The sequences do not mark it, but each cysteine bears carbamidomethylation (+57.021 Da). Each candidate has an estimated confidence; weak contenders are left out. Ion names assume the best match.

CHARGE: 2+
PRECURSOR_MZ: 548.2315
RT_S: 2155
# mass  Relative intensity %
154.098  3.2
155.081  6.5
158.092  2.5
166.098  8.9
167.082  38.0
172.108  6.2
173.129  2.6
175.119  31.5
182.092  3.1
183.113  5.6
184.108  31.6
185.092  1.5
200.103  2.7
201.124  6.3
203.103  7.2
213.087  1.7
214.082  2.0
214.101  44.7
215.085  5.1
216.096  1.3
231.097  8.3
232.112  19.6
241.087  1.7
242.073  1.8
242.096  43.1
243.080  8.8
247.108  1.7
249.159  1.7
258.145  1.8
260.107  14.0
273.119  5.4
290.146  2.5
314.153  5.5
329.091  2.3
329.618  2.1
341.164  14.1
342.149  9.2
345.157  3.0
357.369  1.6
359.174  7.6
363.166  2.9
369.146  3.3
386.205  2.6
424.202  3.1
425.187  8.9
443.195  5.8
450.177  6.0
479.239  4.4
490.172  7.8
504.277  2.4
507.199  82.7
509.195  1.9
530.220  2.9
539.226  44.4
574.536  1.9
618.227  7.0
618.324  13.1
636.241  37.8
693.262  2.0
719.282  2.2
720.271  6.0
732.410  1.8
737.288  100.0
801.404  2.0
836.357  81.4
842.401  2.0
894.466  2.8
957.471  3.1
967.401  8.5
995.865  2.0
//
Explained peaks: 158.09 = y(1)-NH3, 173.13 = internal VT-CO, 175.12 = y(1), 183.11 = internal VT-H2O, 201.12 = internal VT, 203.10 = internal TE-CO, 213.09 = internal TE-H2O, 231.10 = internal TE, 232.11 = a(2), 242.10 = b(2)-H2O, 243.08 = b(2)-NH3, 260.11 = b(2), 273.12 = y(2)-NH3, 290.15 = y(2), 341.16 = b(3)-H2O, 342.15 = b(3)-NH3, 359.17 = b(3), 369.15 = y(6)++, 443.20 = b(4)-NH3, 450.18 = y(3), 490.17 = y(4)-NH3, 507.20 = y(4), 539.23 = precursor-H2O++, 618.23 = y(5)-H2O, 636.24 = y(5), 719.28 = y(6)-H2O, 737.29 = y(6), 836.36 = y(7), 967.40 = y(8)
Possible sequences:
1) QMVTEGCDR (0.99)
Modified residues: only the fixed ones
Mass error: -0.0 ppm
Matched intensity: 70%
From protein: Ferrochelatase (hemH, Q5LWM0)
Species: Ruegeria pomeroyi
Measured neutral mass: 1094.448 Da
Order taken from the database: none

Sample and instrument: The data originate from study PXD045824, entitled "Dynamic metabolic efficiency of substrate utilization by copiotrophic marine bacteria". Species listed for the study: Alteromonas macleodii and Ruegeria pomeroyi DSS-3. Two copiotrophic marine bacteria, Ruegeria pomeroyi DSS-3 and Alteromonas macleodii MIT1002, were grown in batch culture on glucose, acetate, or both at equal carbon equivalents. Growth, uptake, respiration and gene and protein expression were followed through the growth cycle to understand determinants of bacterial growth and carbon use efficiency. Proteomes of biological triplicates were measured by label-free LC-MS/MS. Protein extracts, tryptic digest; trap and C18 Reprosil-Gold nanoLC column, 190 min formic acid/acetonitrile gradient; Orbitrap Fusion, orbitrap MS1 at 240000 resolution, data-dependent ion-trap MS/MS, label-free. Experimental condition: strain: DSS-3; material: cells; medium: acetate. Enzymatic digestion was performed using trypsin. Acquisition instrument: Orbitrap Fusion.